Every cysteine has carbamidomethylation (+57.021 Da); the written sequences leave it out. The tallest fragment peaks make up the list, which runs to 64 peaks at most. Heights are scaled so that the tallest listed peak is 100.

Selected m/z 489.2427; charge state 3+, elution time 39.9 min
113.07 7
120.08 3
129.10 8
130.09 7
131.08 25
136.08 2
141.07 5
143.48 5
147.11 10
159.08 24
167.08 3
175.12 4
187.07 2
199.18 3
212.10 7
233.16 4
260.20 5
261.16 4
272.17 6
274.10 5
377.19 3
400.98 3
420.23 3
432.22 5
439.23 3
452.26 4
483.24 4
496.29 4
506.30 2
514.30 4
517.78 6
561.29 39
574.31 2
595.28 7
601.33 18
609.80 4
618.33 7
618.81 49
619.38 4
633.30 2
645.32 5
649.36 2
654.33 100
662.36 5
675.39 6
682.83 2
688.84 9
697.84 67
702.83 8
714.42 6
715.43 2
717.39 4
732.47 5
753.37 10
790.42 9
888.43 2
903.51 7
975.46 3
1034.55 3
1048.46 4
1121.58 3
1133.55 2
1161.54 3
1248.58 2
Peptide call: ASADSMIDRVCIK, 99%
Share of listed intensity explained: 71%; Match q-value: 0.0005; From protein: Condensin complex subunit 1 (dpy-28, Q9U2M1); Location: 1311-1323; Taxon: Caenorhabditis elegans; Stretches of unproven order: R9-V10
Annotated peaks: 654.33 y11++; 697.84 y12++; 618.81 y10++; 561.29 y9++; 131.08 a2; 159.08 b2; 147.11 y1; 688.84 y12-H2O++; 790.42 y6; 129.10 y1-H2O; 903.51 y7; 212.10 b3-H2O; 130.09 y1-NH3; 517.78 y8++; 675.39 y5; 260.20 y2; 645.32 y11-H2O++; 274.10 int. SAD; 141.07 b2-H2O; 483.24 precursor-H2O+++; 609.80 y10-H2O++; 452.26 y7++; 420.23 y3; 1034.55 y8; 1121.58 y9; 187.07 int. AD

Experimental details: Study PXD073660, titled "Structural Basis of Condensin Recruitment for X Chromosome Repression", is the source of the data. The sample was obtained from Caenorhabditis elegans. Sample details: treatment: BS3 cross-linking; dose: 0.5 mM BS3; extract: in-gel trypsin digest of cross-linked bands. Proteins were cut into peptides with trypsin. Which instrument? Orbitrap Ascend.